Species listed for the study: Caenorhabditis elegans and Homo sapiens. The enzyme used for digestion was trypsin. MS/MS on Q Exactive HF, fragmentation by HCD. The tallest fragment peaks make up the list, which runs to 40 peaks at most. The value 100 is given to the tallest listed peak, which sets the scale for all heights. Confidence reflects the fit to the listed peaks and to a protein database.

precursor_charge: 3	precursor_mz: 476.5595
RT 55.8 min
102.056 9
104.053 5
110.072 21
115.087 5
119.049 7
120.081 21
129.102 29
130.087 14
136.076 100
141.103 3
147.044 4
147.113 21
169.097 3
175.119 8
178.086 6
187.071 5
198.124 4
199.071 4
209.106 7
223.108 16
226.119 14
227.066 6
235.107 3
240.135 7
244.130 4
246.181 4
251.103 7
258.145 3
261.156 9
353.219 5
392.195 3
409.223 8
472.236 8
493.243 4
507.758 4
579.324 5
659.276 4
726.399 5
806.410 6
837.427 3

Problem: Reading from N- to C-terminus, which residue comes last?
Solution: K, that is, lysine.

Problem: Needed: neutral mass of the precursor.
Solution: With 1.00728 as the proton mass, (m/z − 1.00728) × 3 = 1426.657 Da.

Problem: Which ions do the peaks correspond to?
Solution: 147.11 y(1) +K | 261.16 y(2) +N | 392.20 y(3) +M | 493.24 y(4) +T | 806.41 y(7) +AEI | 472.24 y(8)++ +H | 507.76 y(9)++ +A | 251.10 b(2) +YS | 129.10 y(1)-H2O | 130.09 y(1)-NH3 | 244.13 y(2)-NH3 | 223.11 a(2) | 235.11 int. YA | 102.06 E immonium | 104.05 M immonium | 110.07 H immonium | 136.08 Y immonium

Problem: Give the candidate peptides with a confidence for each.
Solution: YSYAHAEITMNK, probability 0.99

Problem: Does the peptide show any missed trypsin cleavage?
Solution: Count: 0.

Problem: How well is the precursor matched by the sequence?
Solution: Compared with the calculated m/z (476.5590), the error amounts to +1.1 ppm.

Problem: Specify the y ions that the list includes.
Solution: y1, y2, y3, y4, y7, y8 and y9.